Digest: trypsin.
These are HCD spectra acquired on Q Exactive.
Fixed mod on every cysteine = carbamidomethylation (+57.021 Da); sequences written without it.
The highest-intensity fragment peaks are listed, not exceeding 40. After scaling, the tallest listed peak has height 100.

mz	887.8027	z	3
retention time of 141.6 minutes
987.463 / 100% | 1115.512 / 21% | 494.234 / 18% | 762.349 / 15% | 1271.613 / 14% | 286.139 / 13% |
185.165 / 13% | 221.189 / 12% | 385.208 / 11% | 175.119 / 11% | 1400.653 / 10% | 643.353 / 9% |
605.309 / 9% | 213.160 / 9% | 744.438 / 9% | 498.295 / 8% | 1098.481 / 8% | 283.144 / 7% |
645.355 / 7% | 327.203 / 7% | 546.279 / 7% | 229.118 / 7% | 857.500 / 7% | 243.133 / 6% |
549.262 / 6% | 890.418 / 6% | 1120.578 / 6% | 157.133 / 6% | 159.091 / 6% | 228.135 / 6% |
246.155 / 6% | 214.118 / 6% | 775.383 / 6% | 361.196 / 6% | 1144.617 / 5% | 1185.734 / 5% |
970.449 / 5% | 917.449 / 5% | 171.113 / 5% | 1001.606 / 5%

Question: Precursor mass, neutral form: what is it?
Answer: Neutral mass: 2660.386 Da; formula: (m/z − 1.00728) × 3.

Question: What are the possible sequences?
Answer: VLDGIVFIFSAVEGVQPQSEANWR, probability 90%

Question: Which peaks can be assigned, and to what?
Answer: 159.091 [imm W]; 171.113 [int(GI)]; 175.119 [y1]; 185.165 [a2]; 213.160 [b2]; 228.135 [int(VQ)]; 229.118 [int(LD)]; 286.139 [int(LDG)]; 361.196 [y2]; 385.208 [b4]; 494.234 [y8++]; 498.295 [b5]; 546.279 [y4]; 549.262 [y9-H2O++]; 744.438 [b7]; 762.349 [y6]; 857.500 [b8]; 890.418 [y7]; 970.449 [y8-NH3]; 987.463 [y8]; 1098.481 [y9-NH3]; 1115.512 [y9]; 1271.613 [y11]; 1400.653 [y12]

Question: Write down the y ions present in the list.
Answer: y1, y2, y4, y6, y7, y8, y9, y11 and y12.

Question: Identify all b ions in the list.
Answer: b2, b4, b5, b7 and b8.

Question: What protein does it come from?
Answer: Elongation factor G (fusA, O66428), residues 102 to 125.